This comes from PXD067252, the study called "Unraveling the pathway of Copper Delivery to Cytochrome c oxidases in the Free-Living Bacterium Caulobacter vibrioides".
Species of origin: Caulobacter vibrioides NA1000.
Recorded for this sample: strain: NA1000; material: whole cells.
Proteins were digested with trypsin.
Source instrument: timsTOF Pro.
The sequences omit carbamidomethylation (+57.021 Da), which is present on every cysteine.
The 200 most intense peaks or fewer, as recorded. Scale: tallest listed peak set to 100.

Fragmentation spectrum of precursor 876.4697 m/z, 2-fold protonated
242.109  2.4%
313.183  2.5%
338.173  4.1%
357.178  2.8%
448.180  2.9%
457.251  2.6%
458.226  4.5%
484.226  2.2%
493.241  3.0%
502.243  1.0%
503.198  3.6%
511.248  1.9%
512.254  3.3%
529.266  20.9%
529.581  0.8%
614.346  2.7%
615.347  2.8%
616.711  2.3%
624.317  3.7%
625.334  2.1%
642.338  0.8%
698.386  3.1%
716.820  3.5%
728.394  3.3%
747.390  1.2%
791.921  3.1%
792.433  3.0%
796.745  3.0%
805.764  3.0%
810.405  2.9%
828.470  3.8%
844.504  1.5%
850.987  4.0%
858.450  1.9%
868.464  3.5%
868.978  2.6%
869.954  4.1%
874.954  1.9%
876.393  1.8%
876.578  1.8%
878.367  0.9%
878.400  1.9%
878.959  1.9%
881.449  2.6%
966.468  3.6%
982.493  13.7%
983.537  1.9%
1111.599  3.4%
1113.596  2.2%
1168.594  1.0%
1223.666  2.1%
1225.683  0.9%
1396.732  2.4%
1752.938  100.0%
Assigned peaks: y7 (810.405), y8 +A (881.449), y9 +T (982.493), y11 +LK (1223.666), y13++ +TA (698.386), b4 (357.178), b5 +T (458.226), b6 +A (529.266), b7 +L (642.338), y14-NH3++ (747.390), b6-H2O (511.248)
Matches:
1. GLADTALKTANSGYLTR	probable, 90%
Mods: none | Formula: C75H126N22O26 | Error: +2.0 ppm | Bonds covered: 7 of 16 | Protein: DNA-directed RNA polymerase subunit beta' (rpoC, Q9AAU1) | Residues: 778-794 | Protein's organism: Caulobacter vibrioides | Stretches of unproven order: G1-D4, N11-R17